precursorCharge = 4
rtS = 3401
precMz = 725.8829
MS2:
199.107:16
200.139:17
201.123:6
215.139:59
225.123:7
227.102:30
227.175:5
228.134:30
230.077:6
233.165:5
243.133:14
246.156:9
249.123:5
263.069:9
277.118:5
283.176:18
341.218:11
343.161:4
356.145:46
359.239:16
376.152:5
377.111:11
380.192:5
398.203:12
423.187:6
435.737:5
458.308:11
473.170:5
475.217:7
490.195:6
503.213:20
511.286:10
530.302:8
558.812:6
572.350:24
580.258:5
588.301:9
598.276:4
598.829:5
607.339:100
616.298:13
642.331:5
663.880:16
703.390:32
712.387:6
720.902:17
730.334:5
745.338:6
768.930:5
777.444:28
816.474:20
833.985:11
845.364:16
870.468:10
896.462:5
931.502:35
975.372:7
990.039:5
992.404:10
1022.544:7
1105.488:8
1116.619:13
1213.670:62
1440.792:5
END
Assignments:
- y2 +AR, 246.156
- y3 +L, 359.239
- y4 +V, 458.308
- y5 +N, 572.350
- y6 +M, 703.390
- y7 +I, 816.474
- y8 +D, 931.502
- y9(2+) +K, 530.302
- y10 +G, 1116.619
- y10(2+), 558.812
- y11 +P, 1213.670
- y11(2+), 607.339
- y12(2+) +L, 663.880
- y13 +N, 1440.792
- y13(2+), 720.902
- y14(2+) +L, 777.444
- y15(2+) +I, 833.985
- b2 +EL, 243.133
- b5 +PEE, 598.276
- b6 +F, 745.338
- y11-17(2+), 598.829
- y13-17(2+), 712.387
- y14-17(2+), 768.930
- b2-18, 225.123
- b5-18, 580.258
- a2, 215.139
- int. PE-28, 199.107
- int. LN-28, 200.139
- int. PE, 227.102
- int. IL, 227.175
- int. LN, 228.134
- int. ND, 230.077
- int. EF-28, 249.123
- int. DM(+15.99), 263.069
- int. EF, 277.118
- int. PGK, 283.176
- int. ILN, 341.218
- int. LND, 343.161
- int. PEE, 356.145
- int. DM(+15.99)I, 376.152
- int. NDM(+15.99), 377.111
- int. PGKD, 398.203
- int. LNDM(+15.99), 490.195
- int. PEEF, 503.213
- int. PGKDI, 511.286
- int. PEEFL, 616.298
- int. PGKDIM, 642.331
- int. PEEFLN, 730.334
Candidates:
1. ELPEEFLNDM(+15.99)ILNLPGKDIMNVLAR, probability 0.90
Modified residues: oxidation on M10
Molecular formula: C128H210N32O40S2
Precursor mass error: +6.9 ppm
Matched intensity: 88%
Cleavages seen: 17 of 24
Protein match: Citrate synthase (Cthe_3027, A3DJU4)
Species: Acetivibrio thermocellus
Precursor neutral mass: 2899.502 Da
Residues whose order the peaks leave open: E1-L2, P3-E5, L7-M10, A24-R25

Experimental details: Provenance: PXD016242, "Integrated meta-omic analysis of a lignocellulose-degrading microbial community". Recorded for this sample: organism: SEM1b microbial consortium (Ruminiclostridium thermocellum, Coprothermobacter proteolyticus, Methanothermobacter thermautotrophicus and others); material: cells from culture; medium: spruce cellulose medium; time: 18 h. Proteins were subjected to digestion with trypsin. The instrument in this experiment was Q Exactive; ions were fragmented by HCD.